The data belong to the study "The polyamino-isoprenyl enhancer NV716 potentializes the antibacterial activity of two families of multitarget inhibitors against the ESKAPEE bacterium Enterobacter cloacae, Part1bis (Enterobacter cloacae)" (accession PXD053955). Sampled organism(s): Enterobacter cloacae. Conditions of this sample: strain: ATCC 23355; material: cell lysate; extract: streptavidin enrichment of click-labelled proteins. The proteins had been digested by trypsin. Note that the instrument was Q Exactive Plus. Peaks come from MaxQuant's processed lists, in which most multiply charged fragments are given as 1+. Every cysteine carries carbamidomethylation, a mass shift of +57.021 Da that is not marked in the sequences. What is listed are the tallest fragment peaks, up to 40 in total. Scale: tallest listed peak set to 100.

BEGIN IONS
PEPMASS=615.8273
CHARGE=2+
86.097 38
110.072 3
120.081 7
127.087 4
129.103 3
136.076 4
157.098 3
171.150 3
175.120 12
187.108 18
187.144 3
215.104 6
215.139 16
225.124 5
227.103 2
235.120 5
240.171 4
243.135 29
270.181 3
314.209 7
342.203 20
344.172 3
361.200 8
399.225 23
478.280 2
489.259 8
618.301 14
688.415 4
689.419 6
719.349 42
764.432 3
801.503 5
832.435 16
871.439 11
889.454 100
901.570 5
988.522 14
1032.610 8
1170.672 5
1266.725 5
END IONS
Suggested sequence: [+27.9949]-TIVGLTEQWR
Certainty: medium
Not ruled out: T[+27.9949]IVGLTEQWR [very low]
Organism: Enterobacter cloacae
Observed mass: 1229.640 Da
Fragment ions for the leading candidate: y(1) at 175.120 | y(2) at 361.200 | y(3) at 489.259 | y(4) at 618.301 | y(5) at 719.349 | y(6) at 832.435 | y(7) at 889.454 | y(8) at 988.522 | b(2) at 243.135 | b(3) at 342.203 | b(4) at 399.225 | y(2)-NH3 at 344.172 | y(7)-H2O at 871.439 | b(2)-H2O at 225.124 | a(2) at 215.139 | a(3) at 314.209 | internal VG-CO at 129.103 | internal VG at 157.098 | internal IVG at 270.181 | immonium L/I at 86.097